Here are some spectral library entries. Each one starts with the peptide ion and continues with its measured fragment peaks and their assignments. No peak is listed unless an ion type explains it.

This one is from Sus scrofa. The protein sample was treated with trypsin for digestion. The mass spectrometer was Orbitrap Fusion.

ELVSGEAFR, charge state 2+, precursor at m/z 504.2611
666.320 <100> "y6" | 215.138 <41> "a2" | 765.387 <38> "y7" | 579.287 <34> "y5" | 243.133 <20> "b2" |
393.222 <11> "y3" | 225.122 <9> "b2-H2O" | 175.118 <8> "y1" | 324.191 <5> "b3-H2O" | 522.264 <5> "y4" |
187.107 <5> "int VS" | 411.222 <4> "b4-H2O" | 120.080 <3> "imm F" | 648.308 <3> "y6-H2O" | 322.185 <3> "y2" |
159.113 <3> "int VS-CO" | 102.055 <2> "a1"
Certainty: confident